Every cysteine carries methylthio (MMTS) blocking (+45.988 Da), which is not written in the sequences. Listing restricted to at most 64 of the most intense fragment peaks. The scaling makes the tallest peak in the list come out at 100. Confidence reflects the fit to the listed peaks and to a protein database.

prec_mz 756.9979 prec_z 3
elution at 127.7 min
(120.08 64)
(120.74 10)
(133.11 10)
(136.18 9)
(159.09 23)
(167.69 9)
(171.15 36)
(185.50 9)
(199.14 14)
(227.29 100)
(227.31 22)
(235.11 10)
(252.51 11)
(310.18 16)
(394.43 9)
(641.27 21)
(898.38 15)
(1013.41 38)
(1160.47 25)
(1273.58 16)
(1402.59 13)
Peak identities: immonium F 120.08, immonium W 159.09, a2 171.15, b2 199.14, int SF 235.11, y2 310.18, y5 641.27, y7 898.38, y8 1013.41, y9 1160.47, y10 1273.58, y11 1402.59
Candidate: VVSFVCWELFDEQSDEYK
Confidence: 90%
PTMs: only the fixed ones
Precursor error: -1.6 ppm
Share of listed intensity explained: 61%
Bond coverage: 8 of 17
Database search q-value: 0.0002
Neutral mass: 2267.972 Da

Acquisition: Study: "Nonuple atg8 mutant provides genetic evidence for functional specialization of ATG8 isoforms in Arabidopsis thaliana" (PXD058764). The origin of the sample is Arabidopsis thaliana. Sample conditions: strain: Col-0; material: seedlings, 7-day-old; extract: streptavidin pull-down of biotinylated proteins, on-bead trypsin digest. Proteolysis was carried out with trypsin. The fragmentation method was HCD, and the measurements were made on Orbitrap Exploris 480.